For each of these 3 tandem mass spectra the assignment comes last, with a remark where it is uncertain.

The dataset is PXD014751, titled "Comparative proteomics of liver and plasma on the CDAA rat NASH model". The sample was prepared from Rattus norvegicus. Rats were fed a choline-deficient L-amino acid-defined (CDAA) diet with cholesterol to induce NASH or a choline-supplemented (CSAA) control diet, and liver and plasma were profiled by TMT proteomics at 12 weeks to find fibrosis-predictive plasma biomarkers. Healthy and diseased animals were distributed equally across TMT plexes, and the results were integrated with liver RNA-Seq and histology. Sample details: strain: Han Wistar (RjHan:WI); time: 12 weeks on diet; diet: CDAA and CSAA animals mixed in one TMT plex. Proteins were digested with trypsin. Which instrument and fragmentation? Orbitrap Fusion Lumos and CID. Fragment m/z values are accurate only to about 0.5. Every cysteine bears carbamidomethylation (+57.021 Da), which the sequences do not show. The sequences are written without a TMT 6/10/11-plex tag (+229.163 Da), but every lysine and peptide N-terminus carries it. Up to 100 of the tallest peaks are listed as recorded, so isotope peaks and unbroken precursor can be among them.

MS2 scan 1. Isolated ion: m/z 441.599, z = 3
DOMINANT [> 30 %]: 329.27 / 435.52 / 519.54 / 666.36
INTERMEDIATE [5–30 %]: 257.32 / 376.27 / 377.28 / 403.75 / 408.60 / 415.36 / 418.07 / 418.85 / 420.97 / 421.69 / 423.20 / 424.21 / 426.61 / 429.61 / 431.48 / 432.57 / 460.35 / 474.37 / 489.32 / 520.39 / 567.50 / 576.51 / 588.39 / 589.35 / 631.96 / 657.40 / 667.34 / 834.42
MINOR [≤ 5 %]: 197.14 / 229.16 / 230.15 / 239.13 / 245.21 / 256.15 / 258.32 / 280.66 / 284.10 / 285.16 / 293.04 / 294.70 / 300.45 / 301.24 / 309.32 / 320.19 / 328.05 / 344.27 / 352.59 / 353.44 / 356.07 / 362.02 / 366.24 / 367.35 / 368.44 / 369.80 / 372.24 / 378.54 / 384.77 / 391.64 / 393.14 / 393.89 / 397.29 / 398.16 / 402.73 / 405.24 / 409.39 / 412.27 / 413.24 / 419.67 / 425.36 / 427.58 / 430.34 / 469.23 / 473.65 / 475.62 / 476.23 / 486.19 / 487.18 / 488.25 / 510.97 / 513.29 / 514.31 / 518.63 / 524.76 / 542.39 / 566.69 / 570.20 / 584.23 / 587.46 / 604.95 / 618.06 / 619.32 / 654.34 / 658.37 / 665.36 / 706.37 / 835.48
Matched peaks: y1 376.27, y1 iso1 377.28, b5(2+) 418.07, y5(2+) 431.48, parent-H2O(3+) 435.52, b6(2+) 474.37, y2 489.32, b5 834.42, b5 iso1 835.48
Candidates, best first: {"MTRSELK": 0.50, "anything else": 0.50}

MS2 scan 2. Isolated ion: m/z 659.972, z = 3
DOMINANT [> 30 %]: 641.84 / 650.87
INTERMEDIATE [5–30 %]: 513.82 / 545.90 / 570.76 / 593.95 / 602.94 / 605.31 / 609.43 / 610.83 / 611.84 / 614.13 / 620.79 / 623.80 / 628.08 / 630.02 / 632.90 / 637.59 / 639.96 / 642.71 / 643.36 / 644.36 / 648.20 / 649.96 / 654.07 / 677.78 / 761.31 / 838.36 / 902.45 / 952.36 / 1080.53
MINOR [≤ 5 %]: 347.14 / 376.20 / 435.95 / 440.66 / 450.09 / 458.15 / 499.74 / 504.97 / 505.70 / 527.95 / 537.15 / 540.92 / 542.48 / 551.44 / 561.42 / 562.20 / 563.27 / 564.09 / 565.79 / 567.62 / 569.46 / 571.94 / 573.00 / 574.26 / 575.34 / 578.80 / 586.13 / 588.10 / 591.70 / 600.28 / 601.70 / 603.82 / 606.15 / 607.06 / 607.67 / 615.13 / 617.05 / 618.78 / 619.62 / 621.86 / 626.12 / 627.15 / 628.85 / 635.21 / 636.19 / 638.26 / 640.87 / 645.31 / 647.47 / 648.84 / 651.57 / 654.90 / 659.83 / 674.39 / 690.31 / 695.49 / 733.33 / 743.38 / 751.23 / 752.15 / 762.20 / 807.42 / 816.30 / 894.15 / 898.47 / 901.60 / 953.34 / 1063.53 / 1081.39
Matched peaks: y3 347.14, b8(2+) 513.82, y5 563.27, b9(2+) 570.76, b4 575.34, parent-H2O(3+) 654.07, b5 674.39, y7 751.23, b6 761.31, b6 iso1 762.20, y8 838.36, b7 898.47, b16(2+) 902.45, y9 952.36, y9 iso1 953.34, y10 1080.53, y10 iso1 1081.39
Candidates, best first: {"SNSGVSHQNSSTSEGDR": 0.99}

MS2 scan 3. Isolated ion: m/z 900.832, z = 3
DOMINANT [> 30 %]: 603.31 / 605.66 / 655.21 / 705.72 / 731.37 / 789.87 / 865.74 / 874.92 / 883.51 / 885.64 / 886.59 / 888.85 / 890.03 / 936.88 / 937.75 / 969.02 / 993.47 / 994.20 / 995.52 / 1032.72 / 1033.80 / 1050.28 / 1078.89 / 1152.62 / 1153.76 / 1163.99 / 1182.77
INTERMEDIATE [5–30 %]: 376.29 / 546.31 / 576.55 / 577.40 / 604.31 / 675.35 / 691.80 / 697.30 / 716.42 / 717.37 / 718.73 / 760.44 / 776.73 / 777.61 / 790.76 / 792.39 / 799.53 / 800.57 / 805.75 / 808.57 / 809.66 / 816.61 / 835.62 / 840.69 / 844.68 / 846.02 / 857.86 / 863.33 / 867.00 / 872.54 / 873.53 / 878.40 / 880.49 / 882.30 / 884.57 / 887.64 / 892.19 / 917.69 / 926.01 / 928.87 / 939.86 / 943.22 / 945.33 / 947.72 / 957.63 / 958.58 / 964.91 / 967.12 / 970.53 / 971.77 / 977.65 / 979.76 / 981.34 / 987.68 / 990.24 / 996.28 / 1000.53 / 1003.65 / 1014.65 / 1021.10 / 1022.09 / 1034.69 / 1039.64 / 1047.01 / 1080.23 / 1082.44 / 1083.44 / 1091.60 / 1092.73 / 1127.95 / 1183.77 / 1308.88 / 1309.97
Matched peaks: y4 546.31, y5 603.31, y5 iso1 604.31, y6 716.42, b5 760.44, b13(2+) 805.75, b14(2+) 863.33, y15(2+) 865.74, b15(2+) 936.88, b7 970.53, b16(2+) 993.47, y9 1091.60, y9 iso1 1092.73, b9 1182.77, b9 iso1 1183.77
Candidates, best first: {"M[Oxidation]VVANPILVQADIDFLLGELER": 0.90}